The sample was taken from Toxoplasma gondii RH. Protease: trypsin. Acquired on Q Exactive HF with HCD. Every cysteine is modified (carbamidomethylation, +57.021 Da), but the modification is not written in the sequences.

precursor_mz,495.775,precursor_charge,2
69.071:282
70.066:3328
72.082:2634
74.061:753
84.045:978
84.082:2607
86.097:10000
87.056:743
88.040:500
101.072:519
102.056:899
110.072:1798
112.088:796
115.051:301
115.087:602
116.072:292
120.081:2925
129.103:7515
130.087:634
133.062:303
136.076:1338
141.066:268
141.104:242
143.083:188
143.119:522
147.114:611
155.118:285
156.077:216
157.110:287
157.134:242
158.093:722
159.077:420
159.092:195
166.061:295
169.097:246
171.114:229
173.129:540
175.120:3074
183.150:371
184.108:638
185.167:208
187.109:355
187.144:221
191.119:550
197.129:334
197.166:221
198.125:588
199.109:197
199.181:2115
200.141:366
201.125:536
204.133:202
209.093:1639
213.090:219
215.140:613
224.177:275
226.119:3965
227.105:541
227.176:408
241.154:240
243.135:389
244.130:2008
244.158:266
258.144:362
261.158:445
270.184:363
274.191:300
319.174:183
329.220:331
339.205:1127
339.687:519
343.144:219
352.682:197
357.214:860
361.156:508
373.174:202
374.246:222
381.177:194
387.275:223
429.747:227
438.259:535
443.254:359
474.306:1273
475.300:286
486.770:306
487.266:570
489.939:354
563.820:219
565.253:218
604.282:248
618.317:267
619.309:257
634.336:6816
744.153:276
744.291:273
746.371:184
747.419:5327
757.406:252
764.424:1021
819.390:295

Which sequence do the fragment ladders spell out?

Precursor: m/z 495.775; charge: 2+; neutral mass: 989.535 Da.

y series, C-terminal residue first, counted from water plus a proton (19.018):
y1 175.120: +156.102 = R
y2 274.191: +99.071 = V
y3 387.275: +113.084 = L/I
y4 474.306: +87.031 = S
y5 634.336: +160.030 = C(+57.02)
y6 747.419: +113.083 = L/I
Step from the last y ion to MH+: 243.12 = a mass that would fit D + K, or R + S

b series read N-terminus first; origin at a proton (1.007):
b2 244.130: +243.123 = a mass that would fit D + K, or R + S
b3 357.214: +113.084 = L/I
b5 604.282: +247.068 = a mass that would fit C(+57.02) + S
Beyond the last b ion, up to the whole peptide (MH+, less water): 368.25 = residues left unassigned

These singly charged ions give only part of the sequence: [243.123 Da]LCSLVR. Any L could be I.

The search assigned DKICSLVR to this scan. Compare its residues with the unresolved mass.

243.123 Da is DK, whose residues add up to 243.122.
Peptide mass: 989.533 Da (calculated).

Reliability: very strong, 99%
Peak identities: y_1+ 175.120, y_2+ 274.191, y_3+ 387.275, y_4+ 474.306, y_5+ 634.336, y_6+ 747.419, y_7++ 438.259, b_2+ 244.130, b_3+ 357.214, b_5+ 604.282, y_1-H2O+ 157.110, y_1-NH3+ 158.093, y_7-NH3++ 429.747, b_2-H2O+ 226.119, b_2-NH3+ 227.105, b_3-H2O+ 339.205, a_1+ 88.040, a_3+ 329.220, p-H2O++ 486.770, p-NH3++ 487.266, SL-CO internal 173.129, SL internal 201.125, ICS-H2O internal 343.144, ICS internal 361.156, immonium V 72.082, immonium K-NH3 84.082, immonium L/I 86.097, immonium R-NH3 112.088